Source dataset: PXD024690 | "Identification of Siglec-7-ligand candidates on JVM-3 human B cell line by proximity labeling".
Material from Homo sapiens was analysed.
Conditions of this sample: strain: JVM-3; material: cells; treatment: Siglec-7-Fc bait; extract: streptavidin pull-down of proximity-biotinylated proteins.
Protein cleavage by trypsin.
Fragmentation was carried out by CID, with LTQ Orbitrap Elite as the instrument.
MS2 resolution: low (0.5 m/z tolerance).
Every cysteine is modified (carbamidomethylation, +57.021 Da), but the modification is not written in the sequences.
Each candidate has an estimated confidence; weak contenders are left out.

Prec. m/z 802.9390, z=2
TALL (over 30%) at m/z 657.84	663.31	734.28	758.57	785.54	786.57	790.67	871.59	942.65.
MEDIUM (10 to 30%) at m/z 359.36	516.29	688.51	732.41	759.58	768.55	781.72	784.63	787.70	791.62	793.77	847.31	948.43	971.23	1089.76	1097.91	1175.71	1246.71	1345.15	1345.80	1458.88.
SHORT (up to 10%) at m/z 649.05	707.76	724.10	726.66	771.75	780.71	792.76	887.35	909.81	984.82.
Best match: [+27.9949]-FDPQFALTNIAVLK - 90%
Elemental formula: C76H117N17O21
Monoisotopic mass: 1603.8610 Da
Bond coverage: 9 of 13
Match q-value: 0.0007
Organism: Homo sapiens
Observed mass: 1603.863 Da
Residues whose order the peaks leave open: F1-Q4, N9-I10
Annotated peaks:
y(3) 359.36
b(4) 516.29
y(12)-H2O(2+) 649.05
y(12)(2+) or y(6) 657.84
b(5) 663.31
b(6) 734.28
y(7) 758.57
y(7) M+1 759.58
b(7) 847.31
y(8) 871.59
y(9) 942.65
b(8) 948.43
y(10) 1089.76
b(10) 1175.71
b(11) 1246.71
b(12) 1345.80
b(13) 1458.88